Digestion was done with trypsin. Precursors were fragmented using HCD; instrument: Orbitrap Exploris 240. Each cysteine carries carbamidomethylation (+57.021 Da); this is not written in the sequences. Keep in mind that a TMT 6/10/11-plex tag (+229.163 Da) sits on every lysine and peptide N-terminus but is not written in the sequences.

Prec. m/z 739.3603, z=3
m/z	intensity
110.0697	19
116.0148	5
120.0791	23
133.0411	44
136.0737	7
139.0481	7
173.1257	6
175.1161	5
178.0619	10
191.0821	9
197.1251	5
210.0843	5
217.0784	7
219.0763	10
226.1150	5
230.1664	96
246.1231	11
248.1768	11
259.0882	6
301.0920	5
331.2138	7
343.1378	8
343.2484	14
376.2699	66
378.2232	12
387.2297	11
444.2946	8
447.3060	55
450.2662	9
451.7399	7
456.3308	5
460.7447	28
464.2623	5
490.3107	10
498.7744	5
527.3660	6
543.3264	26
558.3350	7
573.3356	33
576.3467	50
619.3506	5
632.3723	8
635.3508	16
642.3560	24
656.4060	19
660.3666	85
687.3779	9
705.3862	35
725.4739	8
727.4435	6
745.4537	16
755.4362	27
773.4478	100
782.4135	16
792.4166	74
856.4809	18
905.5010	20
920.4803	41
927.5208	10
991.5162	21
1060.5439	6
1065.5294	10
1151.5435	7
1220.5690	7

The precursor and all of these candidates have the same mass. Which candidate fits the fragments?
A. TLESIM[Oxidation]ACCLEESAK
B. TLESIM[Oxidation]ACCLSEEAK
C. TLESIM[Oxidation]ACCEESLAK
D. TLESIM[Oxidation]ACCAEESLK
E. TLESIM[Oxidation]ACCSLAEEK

Answer: B
b and y ions matched: 13 for A, 15 for B, 12 for C, 11 for D and 12 for E.

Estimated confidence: 99%
Fragment annotation: 133.0411 = imm(C(cam)), 191.0821 = internal M[Oxidation]A-CO, 217.0784 = internal ES, 219.0763 = internal M[Oxidation]A, 230.1664 = cleaved tag, 259.0882 = internal EE, 331.2138 = b1, 376.2699 = y1, 444.2946 = b2, 447.3060 = y2, 558.3350 = y3-H2O, 573.3356 = b3, 576.3467 = y3, 632.3723 = a4, 642.3560 = b4-H2O, 660.3666 = b4, 687.3779 = y4-H2O, 705.3862 = y4, 745.4537 = a5, 755.4362 = b5-H2O, 773.4478 = b5, 792.4166 = y5, 856.4809 = b6-CH4SO, 905.5010 = y6, 920.4803 = b6, 927.5208 = b7-CH4SO, 991.5162 = b7, 1065.5294 = y7, 1151.5435 = b8